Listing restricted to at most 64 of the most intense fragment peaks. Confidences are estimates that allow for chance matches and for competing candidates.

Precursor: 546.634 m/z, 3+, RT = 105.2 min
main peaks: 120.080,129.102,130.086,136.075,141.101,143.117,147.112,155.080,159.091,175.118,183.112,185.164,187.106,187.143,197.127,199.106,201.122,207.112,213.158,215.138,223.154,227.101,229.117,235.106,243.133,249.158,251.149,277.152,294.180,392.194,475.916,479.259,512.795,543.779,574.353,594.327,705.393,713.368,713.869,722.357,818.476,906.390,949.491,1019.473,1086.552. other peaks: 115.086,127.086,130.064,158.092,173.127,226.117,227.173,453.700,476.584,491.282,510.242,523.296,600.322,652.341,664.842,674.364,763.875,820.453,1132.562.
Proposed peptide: LVPEIHEEGNLLFK
Match confidence: 99%
Mods: none; Monoisotopic mass: 1636.8825 Da; Bond coverage: 8 of 13; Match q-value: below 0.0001; Source protein: peptidylprolyl isomerase (AIP, A0A671X2U0); Organism: Sparus aurata; Observed mass: 1636.880 Da; Order taken from the database: L1-V2, E8-L12
What each peak is:
Imm-F	120.08
a2	185.16
y1-H2O	129.10
y1	147.11
y1-NH3	130.09
b2	213.16
y2	294.18
y12++ M+1	713.87
y12++	713.37
y2-NH3	277.15
y9++	543.78
y8	949.49
y9	1086.55
y12+++	475.92
y10++	600.32
y11++	664.84
y7	820.45

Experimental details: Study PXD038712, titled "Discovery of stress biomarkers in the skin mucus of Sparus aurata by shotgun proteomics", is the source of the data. The sample originates from Sparus aurata. Sample details: material: skin mucus; treatment: repeated net-handling. Protein digestion was performed with trypsin. Instrument | Q Exactive.